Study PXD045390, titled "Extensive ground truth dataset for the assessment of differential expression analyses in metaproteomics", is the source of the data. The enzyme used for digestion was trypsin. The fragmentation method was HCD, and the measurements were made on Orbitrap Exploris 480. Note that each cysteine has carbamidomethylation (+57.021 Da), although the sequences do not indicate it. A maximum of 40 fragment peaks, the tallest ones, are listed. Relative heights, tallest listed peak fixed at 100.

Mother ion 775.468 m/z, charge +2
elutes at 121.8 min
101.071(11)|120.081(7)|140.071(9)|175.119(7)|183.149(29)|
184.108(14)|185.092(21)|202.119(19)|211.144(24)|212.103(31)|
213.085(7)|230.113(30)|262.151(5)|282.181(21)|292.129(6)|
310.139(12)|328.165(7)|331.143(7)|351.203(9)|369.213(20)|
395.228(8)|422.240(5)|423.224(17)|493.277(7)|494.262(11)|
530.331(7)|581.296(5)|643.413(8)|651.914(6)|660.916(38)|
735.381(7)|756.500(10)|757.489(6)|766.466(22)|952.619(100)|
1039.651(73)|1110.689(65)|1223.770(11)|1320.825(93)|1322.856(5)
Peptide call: QTPLASPVLIELLR (0.99)
Calculated monoisotopic mass: 1548.9239 Da; Share of listed intensity explained: 89%; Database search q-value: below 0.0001; Precursor neutral mass: 1548.921 Da
Interpreted peaks: 101.071 -> a1; 175.119 -> y1; 183.149 -> int. PL-CO; 185.092 -> int. SP; 202.119 -> a2; 211.144 -> int. PL; 212.103 -> b2-H2O; 213.085 -> b2-NH3; 230.113 -> b2; 282.181 -> int. PLA; 310.139 -> b3-NH3; 369.213 -> int. PLAS; 422.240 -> b4-H2O; 423.224 -> b4-NH3; 493.277 -> b5-H2O; 494.262 -> b5-NH3; 530.331 -> y4; 581.296 -> b6-NH3; 643.413 -> y5; 651.914 -> y12-H2O²⁺; 660.916 -> y12²⁺; 756.500 -> y6; 766.466 -> p-H2O²⁺; 952.619 -> y8; 1039.651 -> y9; 1110.689 -> y10; 1223.770 -> y11; 1320.825 -> y12